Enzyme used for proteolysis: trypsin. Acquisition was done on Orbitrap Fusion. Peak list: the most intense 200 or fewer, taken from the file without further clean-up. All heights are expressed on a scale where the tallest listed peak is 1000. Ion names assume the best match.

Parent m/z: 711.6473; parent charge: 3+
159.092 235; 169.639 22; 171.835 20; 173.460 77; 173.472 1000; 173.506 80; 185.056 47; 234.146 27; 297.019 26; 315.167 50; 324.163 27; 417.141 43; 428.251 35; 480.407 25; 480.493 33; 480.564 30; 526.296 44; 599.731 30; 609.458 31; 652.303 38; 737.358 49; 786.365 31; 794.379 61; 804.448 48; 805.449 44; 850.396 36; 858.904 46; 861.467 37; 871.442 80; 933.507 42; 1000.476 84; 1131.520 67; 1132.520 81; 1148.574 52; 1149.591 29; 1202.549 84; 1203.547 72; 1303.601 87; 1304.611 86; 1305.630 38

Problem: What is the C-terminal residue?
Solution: It is lysine (K).

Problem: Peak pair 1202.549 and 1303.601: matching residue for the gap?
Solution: The two peaks differ by 101.052; this matches threonine (T), residue mass 101.048.

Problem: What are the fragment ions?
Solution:
mz,ion
526.296,y4
871.442,y7 +C(+58.01)AL
1000.476,y8 +E
1131.520,y9 +M
1202.549,y10 +A
1303.601,y11 +T
652.303,y11²⁺
737.358,y13²⁺ +GL
794.379,y14²⁺ +N
858.904,y15²⁺ +E
417.141,b3 +DDW
850.396,y15-NH3²⁺
159.092,Imm-W
1132.520,y9 iso1
1203.547,y10 iso1
1304.611,y11 iso1

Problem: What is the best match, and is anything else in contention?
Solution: {"DDWENGLTAMEC(+58.01)ALHLEK": "near certain"}